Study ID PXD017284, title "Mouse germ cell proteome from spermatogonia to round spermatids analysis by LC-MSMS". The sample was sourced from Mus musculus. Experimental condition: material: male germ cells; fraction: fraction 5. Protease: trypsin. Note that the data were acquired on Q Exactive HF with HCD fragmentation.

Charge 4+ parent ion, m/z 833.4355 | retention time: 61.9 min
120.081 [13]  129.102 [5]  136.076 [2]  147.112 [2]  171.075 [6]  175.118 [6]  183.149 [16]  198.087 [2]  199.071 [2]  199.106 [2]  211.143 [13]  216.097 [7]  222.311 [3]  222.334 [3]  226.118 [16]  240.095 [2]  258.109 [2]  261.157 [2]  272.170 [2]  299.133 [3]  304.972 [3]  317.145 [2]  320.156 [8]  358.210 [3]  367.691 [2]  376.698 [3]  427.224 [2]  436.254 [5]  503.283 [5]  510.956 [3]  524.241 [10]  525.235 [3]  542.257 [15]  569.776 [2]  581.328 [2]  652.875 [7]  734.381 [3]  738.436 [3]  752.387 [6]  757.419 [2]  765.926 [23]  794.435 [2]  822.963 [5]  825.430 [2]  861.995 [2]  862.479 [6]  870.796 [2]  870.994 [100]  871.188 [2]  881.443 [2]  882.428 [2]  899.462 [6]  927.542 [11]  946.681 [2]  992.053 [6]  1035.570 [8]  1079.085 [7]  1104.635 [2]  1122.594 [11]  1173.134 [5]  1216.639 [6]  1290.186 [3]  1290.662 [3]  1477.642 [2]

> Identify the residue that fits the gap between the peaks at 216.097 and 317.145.
Spacing 101.048 -> threonine (T), residue mass 101.048.

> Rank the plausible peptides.
1. QSTPQPLFSTSSSEIPLPESLHTKPNVRPR, probability 99%

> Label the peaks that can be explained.
ion	m/z
Imm-F	120.081
y_1	175.118
int PL-CO	183.149
b_2-H2O	198.087
b_2-NH3	199.071
int TP	199.106
int PL	211.143
b_2	216.097
int PQ	226.118
int LF	261.157
y_2	272.170
b_3-H2O	299.133
b_3	317.145
int PLF	358.210
int PQPL	436.254
y_13 3+	510.956
b_5-H2O	524.241
b_5-NH3	525.235
b_5	542.257
y_11 2+	652.875
b_7-H2O	734.381
y_6	738.436
b_7	752.387
y_13-NH3 2+	757.419
y_13 2+	765.926
y_15-H2O 2+	861.995
y_15-NH3 2+	862.479
y_15 2+	870.994
b_8-H2O	881.443
b_8-NH3	882.428
b_8	899.462
y_16 2+	927.542
y_17 2+	992.053
y_18 2+	1035.570
y_19 2+	1079.085
y_9	1104.635
y_20 2+	1122.594
y_21 2+	1173.134
y_22 2+	1216.639
y_23 2+	1290.186

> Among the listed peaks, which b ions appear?
b2, b3, b5, b7 and b8.